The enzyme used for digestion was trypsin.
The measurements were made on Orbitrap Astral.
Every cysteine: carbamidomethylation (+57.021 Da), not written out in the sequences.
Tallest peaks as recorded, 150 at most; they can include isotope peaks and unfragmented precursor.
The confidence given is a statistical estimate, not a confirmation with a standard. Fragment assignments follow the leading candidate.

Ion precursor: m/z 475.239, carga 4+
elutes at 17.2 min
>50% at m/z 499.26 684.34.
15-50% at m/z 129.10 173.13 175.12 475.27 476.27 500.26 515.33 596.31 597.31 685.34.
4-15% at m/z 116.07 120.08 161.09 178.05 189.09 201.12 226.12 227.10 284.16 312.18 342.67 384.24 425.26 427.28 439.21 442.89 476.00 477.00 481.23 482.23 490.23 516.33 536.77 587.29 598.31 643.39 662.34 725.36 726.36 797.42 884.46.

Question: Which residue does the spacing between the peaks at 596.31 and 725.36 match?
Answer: With a residue mass of 129.04, glutamate (E) matches the gap of 129.05.

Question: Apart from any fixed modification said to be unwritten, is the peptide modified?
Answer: No reportable modification.

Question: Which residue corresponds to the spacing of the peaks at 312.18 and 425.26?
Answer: Gap of 113.08 observed, consistent with residue mass 113.08 for leucine or isoleucine (L/I).

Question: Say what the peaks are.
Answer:
175.12,y1
312.18,y2
425.26,y3
597.31,y5
684.34,y6
342.67,y6 2+
797.42,y7
884.46,y8
536.77,y10 2+
587.29,y11 2+
384.24,b4
499.26,b5
596.31,b6
725.36,b7
482.23,b5-NH3
161.09,internal TS-CO
173.13,internal SI-CO
189.09,internal TS
201.12,internal SI
227.10,internal PE
500.26,b5 M+1
598.31,y5 M+1
685.34,y6 M+1
726.36,b7 M+1

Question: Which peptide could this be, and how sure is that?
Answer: RLGGDPETSTSISGDLHR
Confidence: 95%
Other candidates: RLGGDPETSTSLSGDLHR, probability 5%
I/L variants: identical fragment masses.